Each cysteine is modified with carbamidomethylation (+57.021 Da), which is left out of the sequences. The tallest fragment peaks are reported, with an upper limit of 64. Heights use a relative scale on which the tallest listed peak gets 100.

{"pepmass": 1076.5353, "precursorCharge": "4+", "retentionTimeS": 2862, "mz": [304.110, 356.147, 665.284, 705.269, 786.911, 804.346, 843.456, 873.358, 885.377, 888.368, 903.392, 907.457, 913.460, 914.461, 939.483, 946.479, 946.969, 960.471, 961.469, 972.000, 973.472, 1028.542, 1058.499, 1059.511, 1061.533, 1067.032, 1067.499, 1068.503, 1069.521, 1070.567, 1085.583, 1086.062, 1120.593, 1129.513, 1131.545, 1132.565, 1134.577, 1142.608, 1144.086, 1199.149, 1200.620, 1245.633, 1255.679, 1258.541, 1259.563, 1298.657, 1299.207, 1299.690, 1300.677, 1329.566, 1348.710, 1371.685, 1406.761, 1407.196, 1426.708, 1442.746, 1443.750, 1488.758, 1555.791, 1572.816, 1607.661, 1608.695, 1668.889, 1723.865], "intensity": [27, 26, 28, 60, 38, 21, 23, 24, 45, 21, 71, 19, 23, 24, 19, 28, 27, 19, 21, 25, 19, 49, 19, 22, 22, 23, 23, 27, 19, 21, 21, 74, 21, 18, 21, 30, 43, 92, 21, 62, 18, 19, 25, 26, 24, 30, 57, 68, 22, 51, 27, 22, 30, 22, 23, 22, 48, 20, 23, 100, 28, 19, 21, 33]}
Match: VYGSFM[+15.9949]TTPEEAYDVSLLIDLEQLPSDEKEKEELIQK
Estimated confidence: 0.90
Mods: oxidation on M6
Precursor error: +2.1 ppm
Bond coverage: 13 of 36
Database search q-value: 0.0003
Protein match: Arp2/3 complex 34 kDa subunit (pdam_00004478, A0A3M6URT0)
Location: 75-111
Ions assigned: 356.15: internal-PEE, 705.27: internal-PEEAYD, 786.91: y13 2+, 843.46: y14 2+, 885.38: b8-H2O, 903.39: b8, 972.00: y16 2+, 1028.54: y17 2+, 1086.06: y18 2+, 1142.61: y19 2+, 1199.15: y20 2+, 1255.68: y21 2+, 1258.54: b11, 1299.21: y22 2+, 1329.57: b12, 1348.71: y23 2+, 1371.69: y11-NH3, 1555.79: y13-NH3, 1572.82: y13, 1607.66: b14, 1668.89: y14-NH3

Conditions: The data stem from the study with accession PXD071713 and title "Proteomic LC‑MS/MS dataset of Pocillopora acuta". Organism(s): Pocillopora acuta. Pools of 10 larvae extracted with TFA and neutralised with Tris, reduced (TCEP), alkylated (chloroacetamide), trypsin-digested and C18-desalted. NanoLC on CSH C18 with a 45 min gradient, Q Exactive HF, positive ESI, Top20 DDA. Cleaved with trypsin. For these measurements the instrument was Q Exactive HF and fragmentation was done by HCD.